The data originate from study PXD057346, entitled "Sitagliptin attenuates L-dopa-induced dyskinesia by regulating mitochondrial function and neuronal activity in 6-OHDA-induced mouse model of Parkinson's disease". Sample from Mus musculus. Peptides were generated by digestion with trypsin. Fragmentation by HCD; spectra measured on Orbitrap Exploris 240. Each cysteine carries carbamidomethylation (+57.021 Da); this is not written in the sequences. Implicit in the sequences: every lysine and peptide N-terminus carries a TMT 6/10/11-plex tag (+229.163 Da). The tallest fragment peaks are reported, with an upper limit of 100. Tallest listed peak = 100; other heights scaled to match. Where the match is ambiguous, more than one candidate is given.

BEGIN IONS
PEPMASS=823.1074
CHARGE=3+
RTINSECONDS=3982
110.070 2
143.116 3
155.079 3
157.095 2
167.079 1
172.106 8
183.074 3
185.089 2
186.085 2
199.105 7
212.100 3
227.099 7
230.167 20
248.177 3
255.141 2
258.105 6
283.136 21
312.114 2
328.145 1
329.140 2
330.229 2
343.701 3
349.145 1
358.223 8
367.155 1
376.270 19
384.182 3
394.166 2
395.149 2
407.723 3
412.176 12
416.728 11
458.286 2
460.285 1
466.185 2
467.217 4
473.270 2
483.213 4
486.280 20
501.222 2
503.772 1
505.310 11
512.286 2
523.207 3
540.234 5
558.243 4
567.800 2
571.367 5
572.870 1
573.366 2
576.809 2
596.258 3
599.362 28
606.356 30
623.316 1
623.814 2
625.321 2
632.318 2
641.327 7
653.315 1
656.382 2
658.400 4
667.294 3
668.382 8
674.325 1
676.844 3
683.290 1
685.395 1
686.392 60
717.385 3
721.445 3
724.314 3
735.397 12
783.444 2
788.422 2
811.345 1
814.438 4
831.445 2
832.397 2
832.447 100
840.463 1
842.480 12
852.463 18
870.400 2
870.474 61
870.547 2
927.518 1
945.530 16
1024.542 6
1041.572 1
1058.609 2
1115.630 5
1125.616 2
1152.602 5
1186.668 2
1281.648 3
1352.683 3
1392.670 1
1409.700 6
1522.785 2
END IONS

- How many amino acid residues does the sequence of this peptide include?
  19 amino acid residues.

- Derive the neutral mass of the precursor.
  That works out to 2466.300 Da: (m/z − 1.00728) × 3.

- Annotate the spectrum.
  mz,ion
376.270,y1
505.310,y2
606.356,y3
735.397,y4
832.447,y5
416.728,y5++
945.530,y6
473.270,y6++
1058.609,y7
1115.630,y8
1186.668,y9
358.223,b1
486.280,b2
599.362,b3
686.392,b4
783.444,b5
870.474,b6
1024.542,b8
1152.602,b9
1281.648,b10
1352.683,b11
1409.700,b12
1522.785,b13
717.385,y4-H2O
814.438,y5-H2O
407.723,y5-H2O++
927.518,y6-H2O
668.382,b4-H2O
852.463,b6-H2O
1392.670,b12-NH3
330.229,a1
458.286,a2
571.367,a3
658.400,a4
842.480,a6
155.079,PG internal
157.095,SP-CO internal
167.079,SP-H2O internal
185.089,SP internal
186.085,GQ internal
199.105,PE-CO internal
227.099,PE internal
258.105,QE internal
283.136,PGQ internal
328.145,PET internal
329.140,QEA internal
412.176,PGQE internal
467.217,PSPGQ internal
483.213,PGQEA internal
540.234,PGQEAG internal
596.258,PSPGQE internal
230.167,cleaved tag

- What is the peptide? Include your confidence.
  QQLSPSPGQEAGILPETEK (near certain, 99%)

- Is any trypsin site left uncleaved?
  It has none.